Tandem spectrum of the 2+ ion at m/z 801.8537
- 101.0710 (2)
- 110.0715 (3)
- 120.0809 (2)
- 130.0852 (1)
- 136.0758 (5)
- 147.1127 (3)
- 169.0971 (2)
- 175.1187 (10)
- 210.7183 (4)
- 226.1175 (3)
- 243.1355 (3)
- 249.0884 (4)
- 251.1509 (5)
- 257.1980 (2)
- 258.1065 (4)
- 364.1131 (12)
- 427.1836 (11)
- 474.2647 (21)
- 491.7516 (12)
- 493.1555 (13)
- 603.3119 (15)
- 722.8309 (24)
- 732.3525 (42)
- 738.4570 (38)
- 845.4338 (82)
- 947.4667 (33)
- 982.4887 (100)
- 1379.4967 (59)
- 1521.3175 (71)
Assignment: [Formyl]-YGDEQHLEEALDR (high)
Modified residues: formylation on the N-terminus | Calculated mass: 1601.6958 Da | Mass error: -1.8 ppm | Matched intensity: 59% | Protein's organism: Chlamydomonas reinhardtii | Precursor neutral mass: 1601.693 Da
Ion assignments: 101.0710 is immonium Q | 110.0715 is immonium H | 136.0758 is immonium Y | 175.1187 is y(1) | 243.1355 is int(LE) | 249.0884 is b(2) | 251.1509 is int(HL) | 258.1065 is int(EQ) | 364.1131 is b(3) | 427.1836 is b(7)-H2O²⁺ | 474.2647 is y(4) | 491.7516 is y(8)²⁺ | 493.1555 is b(4) | 603.3119 is y(5) | 732.3525 is y(6) | 845.4338 is y(7) | 982.4887 is y(8)

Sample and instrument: This one is from Chlamydomonas reinhardtii. Experimental condition: material: cells, membrane-enriched pellet; treatment: UV-B; time: 16 h; medium: High Salt Medium. Digestion: trypsin. Instrument: Q Exactive HF.